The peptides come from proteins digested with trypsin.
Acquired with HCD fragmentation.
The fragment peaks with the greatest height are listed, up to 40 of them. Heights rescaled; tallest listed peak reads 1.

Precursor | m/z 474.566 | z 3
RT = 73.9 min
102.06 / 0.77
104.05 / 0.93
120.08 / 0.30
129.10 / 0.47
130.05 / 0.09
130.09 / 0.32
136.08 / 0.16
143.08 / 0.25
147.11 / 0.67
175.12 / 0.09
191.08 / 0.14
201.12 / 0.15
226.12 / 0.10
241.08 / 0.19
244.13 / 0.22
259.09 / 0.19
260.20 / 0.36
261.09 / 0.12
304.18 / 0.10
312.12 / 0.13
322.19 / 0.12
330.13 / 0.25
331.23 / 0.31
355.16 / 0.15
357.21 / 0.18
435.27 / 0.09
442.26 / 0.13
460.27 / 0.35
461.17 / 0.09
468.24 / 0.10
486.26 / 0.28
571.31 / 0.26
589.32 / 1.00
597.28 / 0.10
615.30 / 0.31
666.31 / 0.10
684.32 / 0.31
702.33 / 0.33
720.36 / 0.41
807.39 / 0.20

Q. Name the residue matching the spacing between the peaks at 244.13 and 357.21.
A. Observed 113.08, residue mass 113.08, matched to leucine or isoleucine (L/I).

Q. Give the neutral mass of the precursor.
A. Using (m/z − 1.00728) × 3, the mass is 1420.676 Da.

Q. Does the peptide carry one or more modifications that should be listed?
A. No, none.

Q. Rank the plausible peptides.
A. KDLEESMEEALK [0.99]

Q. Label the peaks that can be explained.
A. 102.06 (E immonium) | 104.05 (M immonium) | 129.10 (y1-H2O) | 130.09 (y1-NH3) | 147.11 (y1) | 226.12 (b2-H2O) | 241.08 (int EE-H2O) | 244.13 (b2) | 259.09 (int EE) | 260.20 (y2) | 261.09 (int ME) | 312.12 (int EEA-H2O) | 330.13 (int EEA) | 331.23 (y3) | 357.21 (b3) | 442.26 (y4-H2O) | 460.27 (y4) | 461.17 (int MEEA) | 468.24 (b4-H2O) | 486.26 (b4) | 571.31 (y5-H2O) | 589.32 (y5) | 597.28 (b5-H2O) | 615.30 (b5) | 684.32 (b6-H2O) | 702.33 (b6) | 720.36 (y6) | 807.39 (y7)

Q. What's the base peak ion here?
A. m/z 589.32 is labelled y5, which refers to the last 5 residues (EEALK), charge 1+.

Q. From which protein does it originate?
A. AT-rich interactive domain-containing protein 4A (ARID4A, P29374), residues 422 to 433.

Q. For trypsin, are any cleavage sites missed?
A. Yes, 1: after K1.